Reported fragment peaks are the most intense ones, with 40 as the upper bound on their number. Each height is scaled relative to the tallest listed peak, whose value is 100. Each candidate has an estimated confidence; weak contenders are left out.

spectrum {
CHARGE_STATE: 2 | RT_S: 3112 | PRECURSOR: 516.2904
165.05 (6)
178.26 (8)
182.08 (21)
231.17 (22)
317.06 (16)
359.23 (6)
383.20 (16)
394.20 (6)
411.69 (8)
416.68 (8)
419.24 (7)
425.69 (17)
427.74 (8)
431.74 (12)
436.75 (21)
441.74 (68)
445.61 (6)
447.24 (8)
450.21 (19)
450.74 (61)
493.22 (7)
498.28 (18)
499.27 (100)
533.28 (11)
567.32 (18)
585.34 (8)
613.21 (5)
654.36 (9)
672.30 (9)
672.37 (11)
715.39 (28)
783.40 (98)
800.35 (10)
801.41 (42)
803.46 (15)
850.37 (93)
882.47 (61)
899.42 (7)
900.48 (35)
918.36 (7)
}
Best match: EVSRISEVL, 99%
Monoisotopic mass: 1030.5659 Da
Precursor mass error: +0.4 ppm
Explained intensity: 49%
Cleavages seen: 5 of 8
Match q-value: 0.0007
Source protein: Cytoskeleton-associated protein 4 (CKAP4, Q07065)
Residues: 196-204
Taxon: Homo sapiens
Assignments: 231.17 is y(2), 447.24 is y(4), 803.46 is y(7), 585.34 is b(5), 672.37 is b(6), 801.41 is b(7), 900.48 is b(8), 450.74 is b(8)++, 567.32 is b(5)-H2O, 654.36 is b(6)-H2O, 783.40 is b(7)-H2O, 882.47 is b(8)-H2O, 441.74 is b(8)-H2O++

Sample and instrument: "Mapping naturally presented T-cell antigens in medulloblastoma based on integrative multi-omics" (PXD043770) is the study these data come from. Sample origin: Homo sapiens. Recorded for this sample: material: brain tumor tissue; clinical group: medulloblastoma; extract: HLA class I immunoprecipitation (W6/32). Undigested sample; no protease applied. Note that the data were acquired on Orbitrap Fusion Lumos with CID fragmentation.